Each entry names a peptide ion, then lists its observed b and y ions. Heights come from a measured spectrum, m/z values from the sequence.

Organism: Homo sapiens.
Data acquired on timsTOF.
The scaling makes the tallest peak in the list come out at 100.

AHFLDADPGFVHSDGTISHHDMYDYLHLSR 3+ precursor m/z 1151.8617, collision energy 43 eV
1449.66 = 73 = y11
1342.62 = 100 = y23++
1170.56 = 92 = b11
1066.53 = 76 = y8
893.92 = 56 = y14++
770.35 = 43 = b7
654.31 = 56 = b12++
584.28 = 38 = b5
512.29 = 97 = y4
356.17 = 71 = b3
209.10 = 65 = b2

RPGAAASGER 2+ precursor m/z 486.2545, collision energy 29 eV
815.40 = 100 = y9
797.39 = 13 = b9
718.35 = 30 = y8
668.35 = 48 = b8
661.33 = 67 = y7
590.29 = 35 = y6
524.29 = 70 = b6
453.26 = 51 = b5
448.22 = 42 = y4
361.18 = 28 = y3
304.16 = 36 = y2

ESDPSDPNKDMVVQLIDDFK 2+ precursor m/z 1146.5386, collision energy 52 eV
1315.55 = 100 = b12
1085.44 = 49 = b10
1076.60 = 71 = y9
631.22 = 79 = b6
294.18 = 82 = y2

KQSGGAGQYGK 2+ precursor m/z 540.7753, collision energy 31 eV
952.45 = 55 = y10
824.39 = 51 = y9
737.36 = 92 = y8
680.34 = 20 = y7
552.28 = 100 = y5
495.26 = 81 = y4

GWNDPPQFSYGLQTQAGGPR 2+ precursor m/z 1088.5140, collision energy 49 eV
1381.69 = 13 = y13
1234.62 = 27 = y12
1192.51 = 52 = b10
1147.59 = 49 = y11
1029.44 = 33 = b9
984.52 = 33 = y10
942.41 = 66 = b8
814.42 = 77 = y8
795.34 = 77 = b7
686.36 = 66 = y7
667.28 = 95 = b6
585.31 = 61 = y6
570.23 = 100 = b5
473.18 = 72 = b4
457.25 = 51 = y5
386.21 = 75 = y4
358.15 = 61 = b3
244.11 = 56 = b2

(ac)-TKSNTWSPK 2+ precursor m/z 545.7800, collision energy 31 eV
944.45 = 24 = b8
847.39 = 53 = b7
760.36 = 70 = b6
732.37 = 9 = y6
618.32 = 95 = y5
574.28 = 52 = b5
517.28 = 47 = y4
473.24 = 66 = b4
331.20 = 100 = y3